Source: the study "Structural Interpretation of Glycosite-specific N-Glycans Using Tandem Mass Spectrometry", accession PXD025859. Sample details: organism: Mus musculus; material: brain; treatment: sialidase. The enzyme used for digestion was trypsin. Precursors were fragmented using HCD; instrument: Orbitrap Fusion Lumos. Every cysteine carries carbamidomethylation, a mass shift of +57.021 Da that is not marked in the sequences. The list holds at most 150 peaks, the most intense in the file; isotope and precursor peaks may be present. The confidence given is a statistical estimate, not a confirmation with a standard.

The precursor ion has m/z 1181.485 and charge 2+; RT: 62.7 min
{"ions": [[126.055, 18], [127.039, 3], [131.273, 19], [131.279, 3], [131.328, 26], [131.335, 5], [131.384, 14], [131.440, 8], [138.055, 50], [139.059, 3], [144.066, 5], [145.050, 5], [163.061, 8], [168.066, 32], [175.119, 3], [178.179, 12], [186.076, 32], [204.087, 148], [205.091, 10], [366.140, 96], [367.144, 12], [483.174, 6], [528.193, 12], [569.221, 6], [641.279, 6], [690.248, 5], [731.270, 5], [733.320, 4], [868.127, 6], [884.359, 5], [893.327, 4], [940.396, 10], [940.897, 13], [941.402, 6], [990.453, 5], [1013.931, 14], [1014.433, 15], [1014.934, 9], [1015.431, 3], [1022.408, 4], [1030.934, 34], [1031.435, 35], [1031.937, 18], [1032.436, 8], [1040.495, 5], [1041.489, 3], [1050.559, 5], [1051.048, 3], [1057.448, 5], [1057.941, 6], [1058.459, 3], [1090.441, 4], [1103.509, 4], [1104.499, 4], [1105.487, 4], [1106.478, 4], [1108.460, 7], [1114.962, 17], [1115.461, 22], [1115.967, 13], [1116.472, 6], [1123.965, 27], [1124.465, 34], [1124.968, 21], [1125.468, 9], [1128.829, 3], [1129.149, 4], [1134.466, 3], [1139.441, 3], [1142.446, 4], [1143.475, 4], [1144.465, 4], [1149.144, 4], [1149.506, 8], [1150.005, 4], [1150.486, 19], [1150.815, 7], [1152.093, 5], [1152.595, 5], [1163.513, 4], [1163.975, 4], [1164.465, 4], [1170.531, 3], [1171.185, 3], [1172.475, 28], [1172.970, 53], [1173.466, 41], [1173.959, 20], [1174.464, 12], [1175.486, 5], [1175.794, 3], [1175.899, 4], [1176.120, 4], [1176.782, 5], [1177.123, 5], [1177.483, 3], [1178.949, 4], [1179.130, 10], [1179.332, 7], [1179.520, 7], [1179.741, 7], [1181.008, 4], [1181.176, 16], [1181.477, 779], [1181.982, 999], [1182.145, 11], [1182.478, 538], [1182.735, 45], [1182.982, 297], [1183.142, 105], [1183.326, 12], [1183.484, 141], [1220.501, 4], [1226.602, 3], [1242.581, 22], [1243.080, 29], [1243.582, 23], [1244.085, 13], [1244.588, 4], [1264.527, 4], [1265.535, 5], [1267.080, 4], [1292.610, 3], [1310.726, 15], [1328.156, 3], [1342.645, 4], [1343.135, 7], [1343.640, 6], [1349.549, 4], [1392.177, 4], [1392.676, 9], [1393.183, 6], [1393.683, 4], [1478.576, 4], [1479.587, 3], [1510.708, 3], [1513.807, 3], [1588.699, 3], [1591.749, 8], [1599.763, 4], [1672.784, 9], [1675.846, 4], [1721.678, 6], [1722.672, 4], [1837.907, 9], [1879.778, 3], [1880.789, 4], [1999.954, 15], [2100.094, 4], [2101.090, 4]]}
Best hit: DGEPIENEEEDDEKHIFSDD [confident, 98%]
Modified residues: none; Monoisotopic mass: 2360.9404 Da; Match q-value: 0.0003; Measured neutral mass: 2360.955 Da
Fragment assignments: parent++ isotope = 1181.98, parent++ = 1181.48, parent++ 2nd isotope = 1182.48, parent++ 3rd isotope = 1182.98, parent-NH3++ = 1172.97, parent-NH3++ isotope = 1173.47, y17++ isotope = 1031.44, y19++ isotope = 1124.47, y17++ = 1030.93, parent-H2O++ = 1172.48, y19++ = 1123.97, b19++ isotope = 1115.46, y19++ 2nd isotope = 1124.97, parent-NH3++ 2nd isotope = 1173.96, y17++ 2nd isotope = 1031.94, b19++ = 1114.96, b17++ isotope = 1014.43, b17++ = 1013.93, b19++ 2nd isotope = 1115.97, b16++ isotope = 940.90, parent-NH3++ 3rd isotope = 1174.46, b16++ = 940.40, b17++ 2nd isotope = 1014.93, y19++ 3rd isotope = 1125.47, y17++ 3rd isotope = 1032.44, y14 = 1721.68, b19++ 3rd isotope = 1116.47, b18++ isotope = 1057.94, y4 = 483.17, b6 = 641.28, b16++ 2nd isotope = 941.40, y8 = 990.45, b8 = 884.36, b18++ = 1057.45, y11 = 1349.55, y6 = 733.32, y10 = 1220.50, y9 = 1105.49, y14 isotope = 1722.67, y12 = 1478.58, b16 isotope = 1880.79, y17-NH3++ = 1022.41, b10 = 1142.45, b16 = 1879.78, y12 isotope = 1479.59, b17++ 3rd isotope = 1015.43